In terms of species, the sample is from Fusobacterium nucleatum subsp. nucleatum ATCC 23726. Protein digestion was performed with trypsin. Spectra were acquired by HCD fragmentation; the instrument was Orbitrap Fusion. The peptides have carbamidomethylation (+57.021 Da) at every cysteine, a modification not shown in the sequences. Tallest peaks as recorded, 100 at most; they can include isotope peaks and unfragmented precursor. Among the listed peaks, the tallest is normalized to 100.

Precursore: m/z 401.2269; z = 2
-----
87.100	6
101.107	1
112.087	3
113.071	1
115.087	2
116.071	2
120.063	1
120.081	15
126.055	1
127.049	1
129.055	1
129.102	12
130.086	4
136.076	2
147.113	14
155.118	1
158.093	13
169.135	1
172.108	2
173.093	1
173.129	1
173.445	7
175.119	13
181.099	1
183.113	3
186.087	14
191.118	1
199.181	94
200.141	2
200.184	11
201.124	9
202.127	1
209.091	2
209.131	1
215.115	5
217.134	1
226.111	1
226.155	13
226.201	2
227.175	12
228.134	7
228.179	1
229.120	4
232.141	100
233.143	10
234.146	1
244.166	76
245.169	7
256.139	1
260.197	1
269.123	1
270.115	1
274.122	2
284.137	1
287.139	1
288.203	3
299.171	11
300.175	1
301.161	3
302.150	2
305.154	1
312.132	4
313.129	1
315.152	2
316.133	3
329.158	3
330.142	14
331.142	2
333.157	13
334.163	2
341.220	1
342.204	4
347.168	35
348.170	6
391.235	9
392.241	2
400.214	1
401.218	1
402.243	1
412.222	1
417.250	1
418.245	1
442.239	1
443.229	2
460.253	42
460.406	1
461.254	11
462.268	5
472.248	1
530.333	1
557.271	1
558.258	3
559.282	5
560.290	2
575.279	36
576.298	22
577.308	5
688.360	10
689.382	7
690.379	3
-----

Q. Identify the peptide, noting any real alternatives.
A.
1. LLDIN(+0.98)GR 0.99

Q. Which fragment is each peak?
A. 112.087 [immonium R-NH3] | 158.093 [y1-NH3] | 175.119 [y1] | 199.181 [a2] | 200.184 [a2+i] | 201.124 [int. LD-CO] | 202.127 [int. LD-CO+i] | 215.115 [y2-NH3] | 227.175 [b2] | 228.179 [b2+i] | 229.120 [int. LD] | 232.141 [y2] | 233.143 [y2+i] | 234.146 [y2+2i] | 329.158 [y3-H2O] | 330.142 [y3-NH3] | 331.142 [y3-NH3+i] | 342.204 [b3] | 347.168 [y3] | 348.170 [y3+i] | 442.239 [y4-H2O] | 443.229 [y4-NH3] | 460.253 [y4] | 461.254 [y4+i] | 557.271 [y5-H2O] | 558.258 [y5-NH3] | 575.279 [y5] | 688.360 [y6]

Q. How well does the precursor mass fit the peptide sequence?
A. The calculated m/z comes out at 401.2269, for an error of 0.0 ppm.

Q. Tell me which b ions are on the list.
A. b2 and b3.